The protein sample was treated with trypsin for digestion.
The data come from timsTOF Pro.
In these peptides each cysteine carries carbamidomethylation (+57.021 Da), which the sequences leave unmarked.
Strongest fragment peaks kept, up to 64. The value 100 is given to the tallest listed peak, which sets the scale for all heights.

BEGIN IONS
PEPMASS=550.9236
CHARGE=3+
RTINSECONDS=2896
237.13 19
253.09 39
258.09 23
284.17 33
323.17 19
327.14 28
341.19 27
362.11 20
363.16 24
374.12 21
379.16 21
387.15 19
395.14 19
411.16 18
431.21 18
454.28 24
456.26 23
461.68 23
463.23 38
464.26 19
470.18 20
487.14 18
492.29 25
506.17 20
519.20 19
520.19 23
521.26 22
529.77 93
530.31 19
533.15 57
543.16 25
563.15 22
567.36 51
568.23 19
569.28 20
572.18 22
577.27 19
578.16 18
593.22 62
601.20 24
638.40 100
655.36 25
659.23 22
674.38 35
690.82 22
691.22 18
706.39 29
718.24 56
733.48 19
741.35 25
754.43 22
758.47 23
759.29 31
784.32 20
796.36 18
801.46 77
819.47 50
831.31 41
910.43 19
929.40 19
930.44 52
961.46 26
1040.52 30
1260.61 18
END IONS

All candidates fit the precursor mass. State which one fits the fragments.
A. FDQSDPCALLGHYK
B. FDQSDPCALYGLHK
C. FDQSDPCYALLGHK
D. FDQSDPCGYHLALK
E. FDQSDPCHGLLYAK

C.

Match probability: 99%
Peak assignments:
284.17,y2
341.19,y3
454.28,y4
567.36,y5
638.40,y6
801.46,y7
529.77,y9^2+
1260.61,y11
593.22,b5
521.26,y9-NH3^2+
363.16,a3
395.14,int. CYA